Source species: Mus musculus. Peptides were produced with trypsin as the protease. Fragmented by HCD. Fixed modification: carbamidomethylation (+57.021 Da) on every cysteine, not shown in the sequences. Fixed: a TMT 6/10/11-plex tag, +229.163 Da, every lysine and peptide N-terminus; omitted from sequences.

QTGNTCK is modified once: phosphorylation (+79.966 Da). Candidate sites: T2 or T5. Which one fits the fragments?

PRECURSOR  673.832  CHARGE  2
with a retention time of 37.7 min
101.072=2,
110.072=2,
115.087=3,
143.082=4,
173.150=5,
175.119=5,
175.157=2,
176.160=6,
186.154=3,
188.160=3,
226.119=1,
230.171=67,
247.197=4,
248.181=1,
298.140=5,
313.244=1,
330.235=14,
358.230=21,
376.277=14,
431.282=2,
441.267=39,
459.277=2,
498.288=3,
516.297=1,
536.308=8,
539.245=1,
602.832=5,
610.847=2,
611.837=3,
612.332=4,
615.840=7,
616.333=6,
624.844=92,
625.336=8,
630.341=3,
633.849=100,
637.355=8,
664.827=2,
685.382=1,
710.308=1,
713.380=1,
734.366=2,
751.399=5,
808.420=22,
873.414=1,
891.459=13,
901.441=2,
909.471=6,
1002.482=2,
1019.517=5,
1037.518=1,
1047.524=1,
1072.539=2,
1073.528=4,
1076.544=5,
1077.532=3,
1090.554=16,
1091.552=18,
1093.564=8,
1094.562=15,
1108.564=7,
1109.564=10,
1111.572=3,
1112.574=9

The fragment evidence, y3+ at 637.355, y4+ at 751.399 and y5+ at 808.420, agrees with T2 but not with T5. The site turns out to be T2: QT(ph)GNTCK.

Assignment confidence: confident, 99%
Fragment ions: 101.072 [immonium Q]; 230.171 [tag ion]; 330.235 [a1+]; 358.230 [b1+]; 376.277 [y1+]; 441.267 [b2-H3PO4+]; 498.288 [b3-H3PO4+]; 536.308 [y2+]; 539.245 [b2+]; 612.332 [b4-H3PO4+]; 624.844 [prec-H3PO4++]; 637.355 [y3+]; 664.827 [prec-H2O++]; 710.308 [b4+]; 713.380 [b5-H3PO4+]; 734.366 [y4-NH3+]; 751.399 [y4+]; 808.420 [y5+]; 873.414 [b6-H3PO4+]; 891.459 [y6-H3PO4+]